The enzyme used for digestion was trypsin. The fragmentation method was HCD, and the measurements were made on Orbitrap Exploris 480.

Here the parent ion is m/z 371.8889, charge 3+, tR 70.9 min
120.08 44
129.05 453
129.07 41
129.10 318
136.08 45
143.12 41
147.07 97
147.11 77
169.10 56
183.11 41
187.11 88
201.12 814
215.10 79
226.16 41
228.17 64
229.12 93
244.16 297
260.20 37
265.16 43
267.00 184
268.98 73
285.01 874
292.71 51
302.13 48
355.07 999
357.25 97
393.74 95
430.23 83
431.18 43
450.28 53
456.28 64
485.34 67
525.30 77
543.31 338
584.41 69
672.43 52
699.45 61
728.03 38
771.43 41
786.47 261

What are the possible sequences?
VDISDVKIPK, 99%

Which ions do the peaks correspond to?
129.10 y1-18 | 244.16 y2 | 786.47 y7 | 357.25 y3 | 393.74 y7^2 | 187.11 a2 | 215.10 b2 | 147.11 y1 | 584.41 y5 | 485.34 y4 | 456.28 internal DVKI | 699.45 y6 | 450.28 y8^2 | 292.71 y5^2 | 302.13 internal SDV | 431.18 internal DISD | 226.16 y2-18

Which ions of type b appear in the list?
b2.

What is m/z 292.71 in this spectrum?
What appears at m/z 292.71 is y5^2, namely the last 5 residues (VKIPK), charge 2+.

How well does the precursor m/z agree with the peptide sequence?
+0.7 ppm, based on a calculated m/z of 371.8887.